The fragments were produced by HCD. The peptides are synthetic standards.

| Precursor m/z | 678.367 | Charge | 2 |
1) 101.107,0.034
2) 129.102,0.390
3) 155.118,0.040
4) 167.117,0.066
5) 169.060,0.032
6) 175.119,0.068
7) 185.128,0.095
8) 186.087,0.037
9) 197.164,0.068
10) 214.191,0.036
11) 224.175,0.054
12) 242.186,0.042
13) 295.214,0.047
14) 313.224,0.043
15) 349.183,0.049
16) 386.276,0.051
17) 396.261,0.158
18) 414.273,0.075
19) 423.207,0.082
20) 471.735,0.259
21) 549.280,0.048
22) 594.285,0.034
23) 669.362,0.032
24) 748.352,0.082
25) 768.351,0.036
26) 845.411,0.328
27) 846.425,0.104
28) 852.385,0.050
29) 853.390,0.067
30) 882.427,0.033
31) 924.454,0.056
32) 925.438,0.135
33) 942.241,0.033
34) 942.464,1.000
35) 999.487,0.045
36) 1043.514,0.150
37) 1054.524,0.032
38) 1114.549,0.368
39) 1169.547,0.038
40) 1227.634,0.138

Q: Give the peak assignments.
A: 175.119: y1, 349.183: y3, 748.352: y7, 845.411: y8, 423.207: y8++, 942.464: y9, 471.735: y9++, 1043.514: y10, 1114.549: y11, 1227.634: y12, 242.186: b2, 313.224: b3, 414.273: b4, 924.454: y9-H2O, 925.438: y9-NH3, 224.175: b2-H2O, 295.214: b3-H2O, 396.261: b4-H2O, 101.107: a1, 214.191: a2, 386.276: a4, 669.362: parent-H2O++, 185.128: internal-LA, 594.285: internal-PPAAQE

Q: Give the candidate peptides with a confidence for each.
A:
1) KLATPPAAQESSR (99%)

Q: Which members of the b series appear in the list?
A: b2, b3 and b4.